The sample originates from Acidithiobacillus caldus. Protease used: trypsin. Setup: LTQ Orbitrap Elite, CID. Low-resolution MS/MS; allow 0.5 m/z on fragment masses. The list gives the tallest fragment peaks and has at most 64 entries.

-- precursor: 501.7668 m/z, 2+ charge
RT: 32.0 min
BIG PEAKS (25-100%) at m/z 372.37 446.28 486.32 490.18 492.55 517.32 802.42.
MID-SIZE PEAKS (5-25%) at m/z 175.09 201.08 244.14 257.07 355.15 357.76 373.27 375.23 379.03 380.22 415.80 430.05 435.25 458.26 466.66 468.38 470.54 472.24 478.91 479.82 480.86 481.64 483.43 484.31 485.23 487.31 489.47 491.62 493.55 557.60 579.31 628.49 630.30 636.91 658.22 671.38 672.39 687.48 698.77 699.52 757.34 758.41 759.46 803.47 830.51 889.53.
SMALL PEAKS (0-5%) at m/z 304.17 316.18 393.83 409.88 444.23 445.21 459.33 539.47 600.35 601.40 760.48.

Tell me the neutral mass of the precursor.
The expression (m/z − 1.00728) × 2 evaluates to 1001.519 Da.

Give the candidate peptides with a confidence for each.
ISDGLAAAER
Assignment confidence: 0.99
Runners-up: -

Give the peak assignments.
492.55 prec-H2O²⁺ | 517.32 y5 | 802.42 y8 | 446.28 y4 | 486.32 b5 | 889.53 y9 | 687.48 y7 | 375.23 y3 | 803.47 y8+i | 699.52 b8 | 468.38 b5-H2O | 628.49 b7 | 201.08 b2 | 373.27 b4 | 487.31 b5+i | 175.09 y1 | 355.15 b4-H2O | 671.38 a8 | 600.35 a7 | 304.17 y2 | 316.18 b3 | 539.47 b6-H2O

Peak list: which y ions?
y1, y2, y3, y4, y5, y7, y8 and y9.

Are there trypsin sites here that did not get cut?
None present.

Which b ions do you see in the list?
b2, b3, b4, b5, b7 and b8.